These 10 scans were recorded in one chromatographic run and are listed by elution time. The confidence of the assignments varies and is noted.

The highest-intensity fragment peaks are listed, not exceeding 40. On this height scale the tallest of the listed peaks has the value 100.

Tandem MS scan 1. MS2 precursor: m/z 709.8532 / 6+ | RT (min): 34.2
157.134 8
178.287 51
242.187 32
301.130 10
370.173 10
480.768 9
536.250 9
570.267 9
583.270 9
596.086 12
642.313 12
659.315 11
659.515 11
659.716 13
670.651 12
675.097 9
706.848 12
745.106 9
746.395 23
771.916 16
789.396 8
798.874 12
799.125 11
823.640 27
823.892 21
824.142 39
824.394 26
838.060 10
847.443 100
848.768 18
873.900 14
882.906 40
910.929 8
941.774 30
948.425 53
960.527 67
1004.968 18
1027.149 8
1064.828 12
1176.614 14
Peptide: YHVDFEHLHIGEETGMIC[+57.0215]VSRPTNPTGNVITDEELLK picked at isotope +3 (prob. 85%)
Mods: carbamidomethylation on C18 | Theoretical neutral mass: 4250.0412 Da | Share of listed intensity explained: 54% | Bonds covered: 11 of 36 | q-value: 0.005
Fragment annotation:
mz,ion
242.187,y2-H2O
301.130,b2
370.173,internal NPTG
480.768,y8^2
536.250,b13^3
746.395,y6
847.443,y7
848.768,y23^3
873.900,b15-H2O^2
882.906,b15^2
941.774,b24^3
948.425,b16^2
960.527,y8
1004.968,b17^2
1064.828,b28^3

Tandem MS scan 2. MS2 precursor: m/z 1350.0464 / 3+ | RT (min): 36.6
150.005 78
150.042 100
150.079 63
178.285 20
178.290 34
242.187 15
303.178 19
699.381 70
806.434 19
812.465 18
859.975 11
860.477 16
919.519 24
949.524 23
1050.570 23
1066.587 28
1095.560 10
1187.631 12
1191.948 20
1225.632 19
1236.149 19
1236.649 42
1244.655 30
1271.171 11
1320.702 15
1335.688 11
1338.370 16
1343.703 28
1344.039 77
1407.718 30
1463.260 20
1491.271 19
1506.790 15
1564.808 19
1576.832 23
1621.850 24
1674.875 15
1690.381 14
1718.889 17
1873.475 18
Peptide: LFLTHGHLFGPENLPALNQNDVLVYGHTHLPVAEQR picked at isotope +1 (prob. 90%)
Mods: none | Theoretical neutral mass: 4046.0915 Da | Share of listed intensity explained: 57% | Bonds covered: 15 of 35 | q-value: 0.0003
Fragment annotation:
mz,ion
303.178,y2
699.381,y6
806.434,b7
812.465,y7
859.975,y15^2
860.477,y15^2 isotope
919.519,b8
949.524,y8
1050.570,y9
1066.587,b9
1095.560,y19^2
1187.631,y10
1236.149,y22^2
1236.649,y22^2 isotope
1244.655,y11
1271.171,b23^2
1320.702,b24^2
1343.703,p-H2O^3
1344.039,p-NH3^3
1407.718,y12
1491.271,y27^2
1506.790,y13
1564.808,y28^2
1576.832,b14
1674.875,b30^2

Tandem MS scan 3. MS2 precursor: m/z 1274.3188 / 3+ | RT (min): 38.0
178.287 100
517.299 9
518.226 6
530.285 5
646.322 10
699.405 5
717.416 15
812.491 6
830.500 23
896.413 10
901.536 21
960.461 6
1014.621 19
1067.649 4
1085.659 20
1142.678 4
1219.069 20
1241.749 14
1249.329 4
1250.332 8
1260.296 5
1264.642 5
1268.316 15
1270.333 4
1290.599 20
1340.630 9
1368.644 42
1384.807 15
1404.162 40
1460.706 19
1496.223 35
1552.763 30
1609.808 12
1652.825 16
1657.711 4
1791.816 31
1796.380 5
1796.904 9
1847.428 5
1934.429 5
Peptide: KTSSLSILAIAGVE[+14.0157]PYQEKPGEEYMNEAQLAHFR (prob. 40%)
Fragment annotation:
mz,ion
517.299,b5
518.226,internal PYQE
530.285,y4
646.322,internal PYQEK
699.405,b7-H2O
717.416,b7
812.491,b8-H2O
830.500,b8
896.413,y15^2
901.536,b9
960.461,y16^2
1014.621,b10
1067.649,b11-H2O
1085.659,b11
1142.678,b12
1219.069,y20^2
1241.749,b13
1268.316,p-H2O^3
1290.599,y21^2
1368.644,y23^2
1384.807,b14
1404.162,y24^2
1460.706,y25^2
1496.223,y26^2
1552.763,y27^2
1652.825,y29^2
1791.816,y15

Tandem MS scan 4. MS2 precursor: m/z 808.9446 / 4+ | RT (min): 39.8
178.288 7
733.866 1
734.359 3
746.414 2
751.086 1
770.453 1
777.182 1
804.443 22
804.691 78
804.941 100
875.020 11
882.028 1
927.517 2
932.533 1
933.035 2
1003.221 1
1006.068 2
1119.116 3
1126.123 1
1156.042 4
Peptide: no confident match

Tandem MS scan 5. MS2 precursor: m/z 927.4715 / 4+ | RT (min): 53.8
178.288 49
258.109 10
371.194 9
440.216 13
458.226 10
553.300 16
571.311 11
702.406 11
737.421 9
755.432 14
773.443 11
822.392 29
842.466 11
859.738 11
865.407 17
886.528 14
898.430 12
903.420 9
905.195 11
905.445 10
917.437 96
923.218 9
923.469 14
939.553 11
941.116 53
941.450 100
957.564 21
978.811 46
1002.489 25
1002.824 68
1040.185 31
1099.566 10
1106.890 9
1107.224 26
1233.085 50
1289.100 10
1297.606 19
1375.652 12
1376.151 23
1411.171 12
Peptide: TSSLSILAIAGVEPYQE[+14.0157]KPGEEYMNE[+14.0157]AQLAHFR (prob. 25%); or TSSLSILAIAGVEPYQEK[+14.0157]PGEEYMNE[+14.0157]AQLAHFR (prob. 5%)
Fragment annotation for the first candidate:
mz,ion
258.109,b3-H2O
371.194,b4-H2O
458.226,b5-H2O
571.311,b6-H2O
702.406,b7
755.432,b8-H2O
773.443,b8
822.392,y20^3
842.466,y7
865.407,y21^3
886.528,b9
898.430,y22^3
903.420,y15^2
917.437,y23^3
923.218,p-NH3^4
923.469,p-NH3^4 isotope
939.553,b10-H2O
941.116,y24^3
941.450,y24^3 isotope
957.564,b10
978.811,y25^3
1002.489,y26^3
1002.824,y26^3 isotope
1040.185,y27^3
1099.566,y9
1106.890,y29^3
1107.224,y29^3 isotope
1233.085,y20^2
1289.100,y21-NH3^2
1297.606,y21^2
1375.652,y23^2
1376.151,y23^2 isotope
1411.171,y24^2

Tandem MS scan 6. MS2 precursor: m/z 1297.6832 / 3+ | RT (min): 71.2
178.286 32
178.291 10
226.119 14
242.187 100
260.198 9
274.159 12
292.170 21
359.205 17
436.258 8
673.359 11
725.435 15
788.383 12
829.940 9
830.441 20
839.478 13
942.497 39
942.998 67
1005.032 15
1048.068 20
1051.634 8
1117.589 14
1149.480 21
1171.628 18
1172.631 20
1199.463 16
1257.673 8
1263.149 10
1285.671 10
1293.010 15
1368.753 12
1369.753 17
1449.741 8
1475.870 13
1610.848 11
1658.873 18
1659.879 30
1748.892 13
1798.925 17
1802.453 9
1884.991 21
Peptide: YIGPE[+14.0157]VPKEDLIWQDPLPQPIYNPTEQDIIDLK (prob. 35%)
Fragment annotation:
mz,ion
242.187,y2-H2O
260.198,y2
673.359,b6
829.940,y14^2
942.497,y16^2
942.998,y16^2 isotope
1171.628,y10
1172.631,y10 isotope
1285.671,y11
1368.753,b12
1369.753,b12 isotope
1658.873,y14
1659.879,y14 isotope

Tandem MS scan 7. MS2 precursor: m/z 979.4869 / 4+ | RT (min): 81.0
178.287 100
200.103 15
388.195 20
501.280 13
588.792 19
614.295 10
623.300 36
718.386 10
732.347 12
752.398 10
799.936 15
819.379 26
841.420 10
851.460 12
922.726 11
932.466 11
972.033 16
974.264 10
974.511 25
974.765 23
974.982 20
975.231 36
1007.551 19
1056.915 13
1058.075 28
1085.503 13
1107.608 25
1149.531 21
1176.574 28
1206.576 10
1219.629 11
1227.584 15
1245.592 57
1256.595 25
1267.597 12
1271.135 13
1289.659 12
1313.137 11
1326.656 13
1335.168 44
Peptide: AQGINETLFMALITLESQEN[-17.0265]HSIQPSELSC[+57.0215]ALGSSR (prob. 15%); or AQGINETLFMALITLESQENHSIQ[-17.0265]PSELSC[+57.0215]ALGSSR (prob. 15%); or AQGINETLFMALITLESQ[-17.0265]ENHSIQPSELSC[+57.0215]ALGSSR (prob. 5%)
Fragment annotation for the first candidate:
mz,ion
200.103,b2
388.195,y4-H2O
501.280,y5-H2O
623.300,y12-H2O^2
732.347,y7-H2O
819.379,y8-H2O
932.466,y9-H2O
974.982,p-H2O^4
975.231,p-NH3^4
1085.503,y20^2
1149.531,y11-NH3
1176.574,b11
1245.592,y12-H2O
1289.659,b12
1326.656,b24^2

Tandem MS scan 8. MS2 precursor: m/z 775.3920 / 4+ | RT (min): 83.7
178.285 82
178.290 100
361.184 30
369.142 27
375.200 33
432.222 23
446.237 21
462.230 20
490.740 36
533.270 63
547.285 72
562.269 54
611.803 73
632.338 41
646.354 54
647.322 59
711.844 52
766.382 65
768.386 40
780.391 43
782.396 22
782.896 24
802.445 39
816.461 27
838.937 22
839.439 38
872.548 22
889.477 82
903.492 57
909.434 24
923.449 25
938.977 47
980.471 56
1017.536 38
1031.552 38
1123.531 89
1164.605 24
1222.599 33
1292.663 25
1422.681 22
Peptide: no reliable match

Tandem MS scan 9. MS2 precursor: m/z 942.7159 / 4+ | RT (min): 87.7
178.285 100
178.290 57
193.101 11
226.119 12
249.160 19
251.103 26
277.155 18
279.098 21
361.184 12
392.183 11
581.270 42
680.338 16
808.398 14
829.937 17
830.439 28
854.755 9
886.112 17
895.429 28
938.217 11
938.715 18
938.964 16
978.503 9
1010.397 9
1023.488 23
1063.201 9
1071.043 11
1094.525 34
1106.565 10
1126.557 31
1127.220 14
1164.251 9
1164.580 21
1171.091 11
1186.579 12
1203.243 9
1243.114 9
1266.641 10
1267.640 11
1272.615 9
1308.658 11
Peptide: YLLDGVIALVDAVHADEQM[+15.9949]NQFTIAQSQVGYADR picked at isotope +1 (prob. 35%); or YLLDGVIALVDAVHADEQM[+15.9949]N[+0.9840]QFTIAQSQVGYADR (prob. 30%); or YLLDGVIALVDAVHADEQ[+0.9840]M[+15.9949]NQFTIAQSQVGYADR (prob. 10%); or YLLDGVIALVDAVHADEQM[+15.9949]NQ[+0.9840]FTIAQSQVGYADR (prob. 10%)
Fragment annotation for the first candidate:
mz,ion
249.160,a2
277.155,b2
361.184,y3
581.270,y5
680.338,y6
808.398,y7
895.429,y8
938.217,p-NH3^4
1023.488,y9
1094.525,y10
1308.658,y12

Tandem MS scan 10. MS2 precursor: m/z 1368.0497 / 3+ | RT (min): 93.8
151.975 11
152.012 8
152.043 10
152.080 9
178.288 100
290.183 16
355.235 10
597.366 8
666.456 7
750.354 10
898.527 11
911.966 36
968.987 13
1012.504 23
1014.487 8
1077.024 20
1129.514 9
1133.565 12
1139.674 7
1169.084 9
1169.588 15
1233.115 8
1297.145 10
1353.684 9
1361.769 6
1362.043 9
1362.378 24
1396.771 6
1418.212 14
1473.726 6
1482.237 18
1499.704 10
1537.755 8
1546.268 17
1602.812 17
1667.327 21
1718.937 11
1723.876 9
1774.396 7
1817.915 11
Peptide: LLQLSTLELQQELQQALESNPLLEQIDTHEEIDTR[+14.0157] (prob. 60%); or LLQLSTLELQQELQQALESNPLLEQIDTHE[+14.0157]EIDTR (prob. 10%); or LLQLSTLELQQELQQALESNPLLEQIDTHEE[+14.0157]IDTR (prob. 10%)
Fragment annotation for the first candidate:
mz,ion
290.183,y2
355.235,b3
750.354,y12^2
898.527,b8
911.966,y15^2
968.987,y16^2
1012.504,y17^2
1014.487,y8
1077.024,y18^2
1129.514,y9
1133.565,y19^2
1139.674,b10
1169.084,y20^2
1169.588,y20^2 isotope
1233.115,y21^2
1297.145,y22^2
1353.684,y23^2
1362.043,p-H2O^3
1362.378,p-NH3^3
1396.771,b12
1418.212,y24^2
1473.726,y25-NH3^2
1482.237,y25^2
1499.704,y12
1537.755,y26-NH3^2
1546.268,y26^2
1602.812,y27^2
1667.327,y28^2
1723.876,y29^2
1774.396,y30^2
1817.915,y31^2

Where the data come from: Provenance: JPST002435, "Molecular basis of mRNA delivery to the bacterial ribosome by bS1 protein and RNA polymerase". Sample organism: Escherichia coli. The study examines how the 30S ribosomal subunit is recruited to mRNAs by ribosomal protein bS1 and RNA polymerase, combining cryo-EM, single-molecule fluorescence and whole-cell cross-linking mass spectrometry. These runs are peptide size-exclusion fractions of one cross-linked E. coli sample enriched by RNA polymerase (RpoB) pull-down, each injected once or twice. Sample conditions: fraction: peptide SEC fraction 5. Digestion: trypsin. Mass spectrometer: Orbitrap Fusion Lumos. Fragmentation method: HCD.